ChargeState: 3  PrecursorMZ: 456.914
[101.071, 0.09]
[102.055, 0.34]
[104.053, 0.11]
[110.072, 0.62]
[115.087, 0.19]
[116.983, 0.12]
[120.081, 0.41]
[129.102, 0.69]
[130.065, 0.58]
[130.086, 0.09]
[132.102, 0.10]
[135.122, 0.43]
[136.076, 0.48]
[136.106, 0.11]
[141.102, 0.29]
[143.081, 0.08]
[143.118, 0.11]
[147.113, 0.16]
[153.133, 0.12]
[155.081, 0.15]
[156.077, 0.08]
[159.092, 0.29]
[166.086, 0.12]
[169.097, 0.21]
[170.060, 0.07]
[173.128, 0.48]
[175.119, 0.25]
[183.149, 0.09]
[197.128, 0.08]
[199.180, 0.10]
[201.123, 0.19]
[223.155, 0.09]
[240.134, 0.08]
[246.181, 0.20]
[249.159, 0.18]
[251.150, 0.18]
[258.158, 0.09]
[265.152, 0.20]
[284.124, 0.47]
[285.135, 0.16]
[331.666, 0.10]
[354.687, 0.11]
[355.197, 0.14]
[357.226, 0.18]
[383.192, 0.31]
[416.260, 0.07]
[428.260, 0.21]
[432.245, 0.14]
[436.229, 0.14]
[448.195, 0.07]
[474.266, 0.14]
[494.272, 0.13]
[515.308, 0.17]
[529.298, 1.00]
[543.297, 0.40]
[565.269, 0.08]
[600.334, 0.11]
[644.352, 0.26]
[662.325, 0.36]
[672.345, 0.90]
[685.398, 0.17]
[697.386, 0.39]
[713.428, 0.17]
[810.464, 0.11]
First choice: RVTWEPAPGEVK
Confidence in the match: confident, 99%
Runners-up: none close
Mods: none | Share of listed intensity explained: 46% | Protein match: Collagen alpha-1(XII) chain (Col12a1, Q60847) | Position in protein: 1104-1115 | Organism: Mus musculus | Precursor neutral mass: 1367.720 Da | Termini: one end was not made by the enzyme
Identified fragments: 102.055 Imm-E; 120.081 b2-NH3 2+; 129.102 y1-H2O; 130.086 y1-NH3; 147.113 y1; 159.092 Imm-W; 246.181 y2; 265.152 y5 2+; 284.124 int(PGE); 357.226 b3; 383.192 int(PGEV); 432.245 y4; 515.308 a4; 529.298 y5; 543.297 b4; 600.334 y6; 644.352 a5; 672.345 b5; 697.386 y7

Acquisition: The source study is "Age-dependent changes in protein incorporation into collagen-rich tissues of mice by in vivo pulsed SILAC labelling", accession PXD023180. The sample analysed here came from Mus musculus. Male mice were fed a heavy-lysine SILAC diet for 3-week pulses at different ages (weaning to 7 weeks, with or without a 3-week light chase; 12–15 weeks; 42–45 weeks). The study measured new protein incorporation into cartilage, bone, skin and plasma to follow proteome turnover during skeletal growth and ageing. Sample details: treatment: pulsed SILAC heavy lysine diet. The protease used was trypsin. The data were collected using HCD fragmentation.